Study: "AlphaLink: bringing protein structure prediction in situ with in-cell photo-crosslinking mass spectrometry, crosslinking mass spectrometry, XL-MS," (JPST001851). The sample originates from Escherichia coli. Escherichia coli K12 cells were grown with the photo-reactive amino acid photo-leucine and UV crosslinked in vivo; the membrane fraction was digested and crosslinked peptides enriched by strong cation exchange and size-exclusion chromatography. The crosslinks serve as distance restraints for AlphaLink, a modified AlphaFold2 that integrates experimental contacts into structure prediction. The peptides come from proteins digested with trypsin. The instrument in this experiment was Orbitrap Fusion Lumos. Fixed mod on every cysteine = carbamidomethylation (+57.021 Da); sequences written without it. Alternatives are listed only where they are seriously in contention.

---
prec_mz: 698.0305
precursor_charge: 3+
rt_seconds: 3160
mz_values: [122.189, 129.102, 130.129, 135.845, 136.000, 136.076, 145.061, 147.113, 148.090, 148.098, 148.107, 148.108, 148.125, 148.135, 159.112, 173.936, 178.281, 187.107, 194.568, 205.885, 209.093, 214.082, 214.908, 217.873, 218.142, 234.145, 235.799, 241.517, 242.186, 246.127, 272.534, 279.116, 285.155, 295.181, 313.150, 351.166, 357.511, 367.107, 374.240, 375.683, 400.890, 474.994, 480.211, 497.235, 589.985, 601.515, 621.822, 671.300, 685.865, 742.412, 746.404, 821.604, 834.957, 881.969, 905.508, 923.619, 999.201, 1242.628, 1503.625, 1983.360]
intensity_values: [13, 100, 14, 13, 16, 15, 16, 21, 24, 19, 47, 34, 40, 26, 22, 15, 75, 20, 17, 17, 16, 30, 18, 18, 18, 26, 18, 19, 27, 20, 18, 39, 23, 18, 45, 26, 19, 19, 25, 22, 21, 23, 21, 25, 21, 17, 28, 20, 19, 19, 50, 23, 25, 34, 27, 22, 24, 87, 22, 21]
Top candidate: GSSVMFLKPGDQVSVADLNK
Probability: 90%
Close rivals: n/a
Mods: none
Molecular formula: C91H150N24O30S
Monoisotopic mass: 2091.0670 Da
Precursor mass error: +1.3 ppm
Matched intensity: 29%
Measured neutral mass: 2091.070 Da
Residues whose order the peaks leave open: G1-S2, S3-F6, P9-V13, S14-D17, L18-N19
Explained peaks:
m/z 129.102: y1-H2O+
m/z 145.061: b2+
m/z 147.113: y1+
m/z 214.082: b3-H2O+
m/z 313.150: b4-H2O+
m/z 374.240: y3+
m/z 497.235: int PGDQV
m/z 621.822: y12++
m/z 685.865: y13++
m/z 742.412: y14++
m/z 746.404: y7+
m/z 1242.628: y12+